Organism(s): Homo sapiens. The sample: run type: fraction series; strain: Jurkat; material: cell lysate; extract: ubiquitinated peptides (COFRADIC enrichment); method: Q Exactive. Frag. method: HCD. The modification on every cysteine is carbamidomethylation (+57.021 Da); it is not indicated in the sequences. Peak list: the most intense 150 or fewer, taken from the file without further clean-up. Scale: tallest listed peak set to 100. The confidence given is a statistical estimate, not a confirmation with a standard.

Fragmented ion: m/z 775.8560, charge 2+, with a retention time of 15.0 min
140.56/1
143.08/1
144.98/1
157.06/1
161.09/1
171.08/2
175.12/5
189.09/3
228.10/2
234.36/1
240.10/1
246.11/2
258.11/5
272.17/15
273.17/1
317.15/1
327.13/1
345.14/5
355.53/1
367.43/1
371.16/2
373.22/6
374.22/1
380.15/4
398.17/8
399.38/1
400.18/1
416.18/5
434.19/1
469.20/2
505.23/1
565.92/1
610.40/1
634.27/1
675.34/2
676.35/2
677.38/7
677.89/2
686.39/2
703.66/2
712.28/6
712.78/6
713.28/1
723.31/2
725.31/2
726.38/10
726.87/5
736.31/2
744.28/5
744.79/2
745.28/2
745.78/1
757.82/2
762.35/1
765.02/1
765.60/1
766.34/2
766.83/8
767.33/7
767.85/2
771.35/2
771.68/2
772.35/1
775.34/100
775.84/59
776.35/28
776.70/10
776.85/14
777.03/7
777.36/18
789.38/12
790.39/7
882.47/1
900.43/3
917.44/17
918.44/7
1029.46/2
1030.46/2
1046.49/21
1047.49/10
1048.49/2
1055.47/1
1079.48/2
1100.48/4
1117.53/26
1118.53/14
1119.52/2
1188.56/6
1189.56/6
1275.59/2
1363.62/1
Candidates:
  STSSAAEQNSNTTPR (confidence 99%)
Elemental formula: C59H99N21O28 | Theoretical neutral mass: 1549.6968 Da | Protein match: Activating transcription factor 7-interacting protein 1 (ATF7IP, Q6VMQ6) | Order not shown by the fragments: S1-T2, S10-T12
Ion assignments:
- y1, 175.12
- y2, 272.17
- y3, 373.22
- y6, 675.34
- y7, 789.38
- y8, 917.44
- y9, 1046.49
- y10, 1117.53
- y11, 1188.56
- y12, 1275.59
- b2, 189.09
- b5, 434.19
- b6, 505.23
- b7, 634.27
- y9-NH3, 1029.46
- y10-NH3, 1100.48
- b2-H2O, 171.08
- b3-H2O, 258.11
- b4-H2O, 345.14
- b5-H2O, 416.18
- a2, 161.09
- internal AA, 143.08
- internal SSA-H2O, 228.10
- internal SSA, 246.11
- internal NTT, 317.15
- internal AAEQ, 400.18
- y2 M+1, 273.17
- y3 M+1, 374.22
- y6 M+1, 676.35
- y7 M+1, 790.39
- y8 M+1, 918.44
- y9-NH3 M+1, 1030.46
- y9 M+1, 1047.49
- y9 M+2, 1048.49
- y10 M+1, 1118.53
- y11 M+1, 1189.56